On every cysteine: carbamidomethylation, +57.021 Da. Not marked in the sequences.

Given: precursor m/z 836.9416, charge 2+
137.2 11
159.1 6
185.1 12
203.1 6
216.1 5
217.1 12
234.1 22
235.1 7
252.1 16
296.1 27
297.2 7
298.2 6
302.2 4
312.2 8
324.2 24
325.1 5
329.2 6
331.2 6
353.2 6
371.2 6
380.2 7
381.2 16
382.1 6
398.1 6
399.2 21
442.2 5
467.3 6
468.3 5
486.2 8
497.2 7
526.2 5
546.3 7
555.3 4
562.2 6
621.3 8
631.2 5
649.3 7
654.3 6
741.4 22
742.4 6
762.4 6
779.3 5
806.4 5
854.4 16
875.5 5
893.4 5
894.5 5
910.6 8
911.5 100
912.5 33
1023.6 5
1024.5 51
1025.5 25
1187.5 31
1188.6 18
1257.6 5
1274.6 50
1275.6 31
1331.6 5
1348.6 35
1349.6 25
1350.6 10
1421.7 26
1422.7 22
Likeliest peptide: DK(+8)FSYIGLSQNNLR(+10) (high, 99%)
Error: -0.8 ppm; Explained intensity: 67%; Source protein: Ran-binding protein 9 (RANBP9, Q96S59); Location: 173-186; Taxon: Homo sapiens; Order taken from the database: none
Peak identities:
- 185.1: y1
- 234.1: b2-18
- 252.1: b2
- 298.2: y2
- 371.2: a3
- 381.2: b3-18
- 399.2: b3
- 486.2: b4
- 526.2: y4
- 621.3: a5
- 631.2: b5-18
- 649.3: b5
- 654.3: y5
- 741.4: y6
- 742.4: y6 M+1
- 762.4: b6
- 779.3: y13^2
- 854.4: y7
- 893.4: y8-18
- 894.5: y8-17
- 911.5: y8
- 912.5: y8 M+1
- 1024.5: y9
- 1025.5: y9 M+1
- 1187.5: y10
- 1188.6: y10 M+1
- 1257.6: y11-17
- 1274.6: y11
- 1275.6: y11 M+1
- 1421.7: y12
- 1422.7: y12 M+1

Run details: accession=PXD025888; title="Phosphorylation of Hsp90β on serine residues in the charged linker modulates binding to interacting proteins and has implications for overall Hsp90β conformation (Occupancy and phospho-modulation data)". The material is from Homo sapiens. What were the spectra measured on? Orbitrap Fusion. Fragments were measured at unit resolution, so match them within 0.5 m/z.